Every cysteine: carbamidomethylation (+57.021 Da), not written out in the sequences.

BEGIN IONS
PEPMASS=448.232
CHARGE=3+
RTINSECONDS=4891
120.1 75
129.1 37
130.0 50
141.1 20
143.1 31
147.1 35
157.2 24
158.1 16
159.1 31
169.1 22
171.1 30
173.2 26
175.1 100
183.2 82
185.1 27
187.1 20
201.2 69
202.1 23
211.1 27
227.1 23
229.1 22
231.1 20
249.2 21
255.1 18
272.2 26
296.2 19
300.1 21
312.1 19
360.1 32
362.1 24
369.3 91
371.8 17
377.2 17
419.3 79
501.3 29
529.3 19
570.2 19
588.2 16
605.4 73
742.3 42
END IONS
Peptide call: EVLGTTHWPFR, probability 99%
Mods: none
Molecular formula: C63H91N17O16
Monoisotopic mass: 1341.6830 Da
Explained intensity: 42%
Cleavages seen: 6 of 10
Protein match: CCDC81 HU domain-containing protein (AB1Y20_009737, A0AB34K587)
Protein positions: 348-358
Protein's organism: Prymnesium parvum
Order not fixed by the main ion series: E1-V2, G4-T6, P9-F10
Annotated peaks:
| m/z | ion |
|---|---|
| 175.1 | y1 |
| 419.3 | y3 |
| 605.4 | y4 |
| 742.3 | y5 |
| 371.8 | y5(2+) |
| 501.3 | y8(2+) |
| 229.1 | b2 |
| 157.2 | y1-H2O |
| 211.1 | b2-H2O |
| 201.2 | a2 |
| 120.1 | immonium F |
| 159.1 | immonium W |

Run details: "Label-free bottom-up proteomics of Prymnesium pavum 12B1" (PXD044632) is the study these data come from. The sample was taken from Prymnesium parvum. Recorded for this sample: strain: 12B1; material: lyophilized cell pellet; extract: tryptic peptides (urea/SDS lysate). Proteolysis was carried out with trypsin. Instrument = Orbitrap Fusion; fragmentation = HCD. MS2 resolution: low (0.5 m/z tolerance).